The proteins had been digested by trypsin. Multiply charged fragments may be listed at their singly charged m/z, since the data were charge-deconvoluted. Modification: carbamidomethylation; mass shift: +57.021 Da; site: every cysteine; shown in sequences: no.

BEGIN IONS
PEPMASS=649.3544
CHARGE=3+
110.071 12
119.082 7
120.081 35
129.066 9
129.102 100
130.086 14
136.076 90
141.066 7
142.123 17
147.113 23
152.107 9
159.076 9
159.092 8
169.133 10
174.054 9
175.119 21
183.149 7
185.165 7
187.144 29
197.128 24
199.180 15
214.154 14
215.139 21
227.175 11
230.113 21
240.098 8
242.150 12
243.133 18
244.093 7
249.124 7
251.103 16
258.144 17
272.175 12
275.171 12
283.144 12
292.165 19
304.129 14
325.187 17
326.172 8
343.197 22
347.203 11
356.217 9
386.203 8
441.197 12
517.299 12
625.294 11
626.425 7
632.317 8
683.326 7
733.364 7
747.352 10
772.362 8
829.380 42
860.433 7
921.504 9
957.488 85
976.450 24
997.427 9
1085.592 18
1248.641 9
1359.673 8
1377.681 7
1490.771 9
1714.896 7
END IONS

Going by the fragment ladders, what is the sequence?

Precursor record: m/z 649.3544 | charge 3+ | neutral mass 1945.041 Da.

The y-ion series, read from the C-terminus, with a start of 19.018 (water plus a proton):
y1 147.113: +128.095 = K
y2 275.171: +128.058 = Q
y4 517.299: +242.128 = a gap that may be E + L/I, or K + N (this step gives no order)
y5 632.317: +115.018 = D
y6 747.352: +115.035 = D
y7 860.433: +113.081 = L/I
y8 957.488: +97.055 = P
y9 1085.592: +128.104 = K
y10 1248.641: +163.049 = Y
y11 1377.681: +129.040 = E
y12 1490.771: +113.090 = L/I
Last y -> MH+ (whole peptide): 455.28 = residues not identified by this step

b ladder from the N-terminus, baseline proton = 1.007:
b2 215.139: +214.132 = a gap that may be L/I + T (this step gives no order)
b3 343.197: +128.058 = Q

Given the precursor mass, the b ion at 343.197 and the y ion at 1490.771 break bonds that are 113.09 apart: L/I

Combined: [214.132 Da]QLLEYKPLDD[242.128 Da]QK. These steps give only the mass of each gap. L stands for leucine or isoleucine, which have the same mass.

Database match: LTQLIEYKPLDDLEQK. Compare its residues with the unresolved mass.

Gap 214.132 -> LT (214.132)
Gap 242.128 -> LE (242.127)
Whole peptide: calculated 1945.041 Da, measured 1945.041.

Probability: 99%
Assignments:
y1-H2O: 129.102
y1-NH3: 130.086
imm Y: 136.076
y1: 147.113
a2: 187.144
b2-H2O: 197.128
int. LI-CO: 199.180
int. QL-CO: 214.154
b2: 215.139
int. LI: 227.175
int. TQ: 230.113
int. QL: 242.150
int. IE: 243.133
y2-NH3: 258.144
y2: 275.171
int. YK: 292.165
b3-H2O: 325.187
b3-NH3: 326.172
b3: 343.197
int. LIE: 356.217
y3-H2O: 386.203
int. PLDD: 441.197
y4: 517.299
y5: 632.317
int. PLDDLE: 683.326
y6: 747.352
y7: 860.433
y8: 957.488
y9: 1085.592
y10: 1248.641
y11-H2O: 1359.673
y11: 1377.681
y12: 1490.771
y14-NH3: 1714.896